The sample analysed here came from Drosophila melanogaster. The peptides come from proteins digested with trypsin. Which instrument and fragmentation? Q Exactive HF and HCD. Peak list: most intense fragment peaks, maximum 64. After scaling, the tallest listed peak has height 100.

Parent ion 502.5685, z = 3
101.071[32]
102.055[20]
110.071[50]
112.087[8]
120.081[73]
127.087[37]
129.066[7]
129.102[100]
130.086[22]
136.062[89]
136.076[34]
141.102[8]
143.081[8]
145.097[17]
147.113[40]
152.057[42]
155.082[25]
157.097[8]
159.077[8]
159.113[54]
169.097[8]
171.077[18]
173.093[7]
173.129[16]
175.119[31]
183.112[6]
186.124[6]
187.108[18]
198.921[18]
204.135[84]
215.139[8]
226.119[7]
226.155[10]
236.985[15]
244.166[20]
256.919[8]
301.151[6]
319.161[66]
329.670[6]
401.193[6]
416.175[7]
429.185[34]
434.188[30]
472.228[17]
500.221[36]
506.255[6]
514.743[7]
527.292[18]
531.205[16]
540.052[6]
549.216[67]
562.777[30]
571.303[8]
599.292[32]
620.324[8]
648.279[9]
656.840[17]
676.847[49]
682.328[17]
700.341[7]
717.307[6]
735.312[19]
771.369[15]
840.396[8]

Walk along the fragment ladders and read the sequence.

The precursor at m/z 502.5685, charge 3+, has a neutral mass of 1504.684 Da.

Series: y; read from: C-terminus; start: water plus a proton (19.018):
y1 147.113: +128.095 = K
y2 204.135: +57.022 = G
y3 319.161: +115.026 = tentatively D
y4 434.188: +115.027 = D
y5 549.216: +115.028 = D
y6 648.279: +99.063 = V
y7 735.312: +87.033 = S
Gap from the last y ion to MH+: 770.38 = an unread stretch

Beginning at a proton (1.007), read the b ions from the N-terminus:
b 129.066: +128.059 = a gap (could be Q, or A + G, in either order)
b 429.185: +300.119 = a gap (could be H + Y, or N + W, in either order)
b 500.221: +71.036 = A
b 599.292: +99.071 = V
b 700.341: +101.049 = T
b 771.369: +71.028 = A

Putting the steps together: (128.059 Da)(300.119 Da)AVTASVDD(115.026 Da)GK. This is not a full sequence.

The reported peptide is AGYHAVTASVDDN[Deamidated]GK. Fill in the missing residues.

AG weighs 128.059, for the gap of 128.059.
YH weighs 300.122, for the gap of 300.119.
N[Deamidated] weighs 115.027, for the gap of 115.026.
Total: 1504.679 Da calculated, 1504.684 Da from the precursor.

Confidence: firm
Peak annotations: y1 147.113, y2 204.135, y3 319.161, y4 434.188, y5 549.216, y6 648.279, y7 735.312, b2 129.066, b4 429.185, b5 500.221, b6 599.292, b7 700.341, b8 771.369, y1-H2O 129.102, y1-NH3 130.086, y2-H2O 186.124, y2-NH3 187.108, y3-H2O 301.151, y4-H2O 416.175, y5-H2O 531.205, y7-H2O 717.307, b7-H2O 682.328, b9-H2O 840.396, a2 101.071, a4 401.193, a5 472.228, internal TA-CO 145.097, internal TA-H2O 155.082, internal AS 159.077, internal TA 173.093, H immonium 110.071, Y immonium 136.076